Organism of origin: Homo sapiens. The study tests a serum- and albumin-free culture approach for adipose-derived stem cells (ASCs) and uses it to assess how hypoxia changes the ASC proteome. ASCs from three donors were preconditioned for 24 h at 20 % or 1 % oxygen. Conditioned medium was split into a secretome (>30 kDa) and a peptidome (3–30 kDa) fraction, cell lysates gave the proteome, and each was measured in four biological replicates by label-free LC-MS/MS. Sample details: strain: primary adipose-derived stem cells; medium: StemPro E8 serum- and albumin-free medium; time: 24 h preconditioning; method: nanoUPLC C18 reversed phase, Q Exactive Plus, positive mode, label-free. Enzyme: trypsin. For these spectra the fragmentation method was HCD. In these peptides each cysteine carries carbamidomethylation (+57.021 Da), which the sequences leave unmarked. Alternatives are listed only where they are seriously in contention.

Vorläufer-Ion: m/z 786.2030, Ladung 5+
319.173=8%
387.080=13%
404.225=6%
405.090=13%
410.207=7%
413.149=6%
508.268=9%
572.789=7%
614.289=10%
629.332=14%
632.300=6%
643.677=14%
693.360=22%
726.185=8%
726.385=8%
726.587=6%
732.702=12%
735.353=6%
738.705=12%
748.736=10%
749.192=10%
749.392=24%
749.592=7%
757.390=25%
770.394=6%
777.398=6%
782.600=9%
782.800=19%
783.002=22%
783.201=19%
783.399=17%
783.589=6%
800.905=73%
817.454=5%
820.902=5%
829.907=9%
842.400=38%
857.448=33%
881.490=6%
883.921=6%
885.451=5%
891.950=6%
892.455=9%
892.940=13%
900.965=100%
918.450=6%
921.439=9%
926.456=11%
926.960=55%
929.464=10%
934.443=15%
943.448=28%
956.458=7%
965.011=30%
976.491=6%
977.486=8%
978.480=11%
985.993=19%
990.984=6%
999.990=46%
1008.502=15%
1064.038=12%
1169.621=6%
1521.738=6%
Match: ADDANVVRDRDLEVDTTLKSLSQQIENIRSPEGSR 0.99
Chemical formula: C161H272N52O62; Calculated mass: 3925.9730 Da; Matched intensity: 64%; Bonds covered: 15 of 34; Protein match: Collagen alpha-1(I) chain (COL1A1, P02452); Location: 1218-1252; Protein's organism: Homo sapiens; Residues whose order the peaks leave open: A1-D11, L12-E13, V14-D15, N27-R29, S30-E32, G33-R35
Fragment ions: 319.173 [y3] | 508.268 [y9^2+] | 572.789 [y10^2+] | 614.289 [b11^2+] | 629.332 [y11^2+] | 632.300 [y6] | 643.677 [y17^3+] | 693.360 [y12^2+] | 735.353 [b13^2+] | 738.705 [b20^3+] | 748.736 [y20^3+] | 757.390 [y13^2+] | 770.394 [y7-H2O] | 782.600 [p-H2O^5+] | 782.800 [p-NH3^5+] | 783.002 [p-NH3^5+ M+1] | 783.201 [p-NH3^5+ M+2] | 783.399 [p-NH3^5+ M+3] | 800.905 [y14^2+] | 842.400 [b15^2+] | 857.448 [y15^2+] | 883.921 [b16-H2O^2+] | 892.455 [y16-NH3^2+] | 900.965 [y16^2+] | 934.443 [b17-H2O^2+] | 943.448 [b17^2+] | 965.011 [y17^2+] | 990.984 [b18-H2O^2+] | 999.990 [b18^2+] | 1064.038 [b19^2+]